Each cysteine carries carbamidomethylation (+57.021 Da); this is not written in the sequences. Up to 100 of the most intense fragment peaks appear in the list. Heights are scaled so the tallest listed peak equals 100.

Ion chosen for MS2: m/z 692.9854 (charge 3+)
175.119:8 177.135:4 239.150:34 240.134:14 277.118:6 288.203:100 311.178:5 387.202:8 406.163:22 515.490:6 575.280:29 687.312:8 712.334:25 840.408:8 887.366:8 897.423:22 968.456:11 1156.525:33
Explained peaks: y_1+ = 175.12; b_2-H2O+ = 239.15; b_2-NH3+ = 240.13; int. FE = 277.12; y_2+ = 288.20; b_3-NH3+ = 387.20; int. FEE = 406.16; y_5+ = 575.28; precursor-NH3+++ = 687.31; y_6+ = 712.33; y_7+ = 840.41; y_8+ = 897.42; y_9+ = 968.46; y_11+ = 1156.53
Best candidate: QKFEEMQSTAGQHGDDLR (90%)
Calculated monoisotopic mass: 2075.9331 Da | Error: +0.6 ppm | Protein: Keratin, type II cytoskeletal cochleal (LOC106572750, A0A1S3MHY1) | Location: 369-386 | Stretches of unproven order: Q1-Q7, S8-T9, G14-D16

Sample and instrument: Taxonomy: Salmo salar. Sample details: material: skin mucus; time: 7 weeks of feeding. Proteins were digested with trypsin. Measured on Q Exactive (HCD).